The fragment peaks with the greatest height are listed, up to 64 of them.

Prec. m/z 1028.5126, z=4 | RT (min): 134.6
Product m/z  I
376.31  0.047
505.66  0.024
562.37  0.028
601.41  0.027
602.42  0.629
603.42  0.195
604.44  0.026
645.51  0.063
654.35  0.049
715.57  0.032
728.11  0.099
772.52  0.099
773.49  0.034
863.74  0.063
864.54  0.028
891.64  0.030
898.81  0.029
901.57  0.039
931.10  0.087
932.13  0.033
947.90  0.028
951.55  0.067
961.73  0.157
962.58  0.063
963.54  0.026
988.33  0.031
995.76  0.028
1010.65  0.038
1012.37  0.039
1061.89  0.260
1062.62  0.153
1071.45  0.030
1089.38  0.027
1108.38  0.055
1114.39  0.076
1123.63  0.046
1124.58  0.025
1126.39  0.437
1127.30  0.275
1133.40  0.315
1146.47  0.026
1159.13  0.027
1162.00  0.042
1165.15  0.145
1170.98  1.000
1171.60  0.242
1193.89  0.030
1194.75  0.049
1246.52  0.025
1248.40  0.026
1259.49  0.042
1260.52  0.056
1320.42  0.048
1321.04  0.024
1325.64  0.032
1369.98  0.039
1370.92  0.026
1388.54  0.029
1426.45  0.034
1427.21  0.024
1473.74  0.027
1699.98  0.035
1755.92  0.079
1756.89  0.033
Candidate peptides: {"[+229.1629]-C[+57.0215]SEGSFLLTTFPRPVTVEPM[+15.9949]DQLDDEEGLPEK[+229.1629]": 0.99}
Intensity explained: 42%
Backbone bonds with an ion: 16 of 31
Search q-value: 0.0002
Observed mass: 4110.021 Da
Fragment assignments: 376.31 y1; 602.42 y3; 715.57 y4; 772.52 y5; 901.57 y6; 1260.52 y9; 931.10 y14++; 1193.89 y19++; 1320.42 y21++; 1010.65 b7; 1123.63 b8; 1325.64 b10; 961.73 b15++; 1061.89 b17++; 1126.39 b18++; 1248.40 b20++; 1369.98 b22++; 1426.45 b23++; 728.11 b11-H2O++; 603.42 y3 isotope; 773.49 y5 isotope; 1124.58 b8 isotope

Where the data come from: In terms of species, the sample is from Homo sapiens. Proteolytic enzyme: trypsin. Fragmentation was carried out by CID, with Orbitrap Fusion Lumos as the instrument. Fragments were measured at unit resolution, so match them within 0.5 m/z.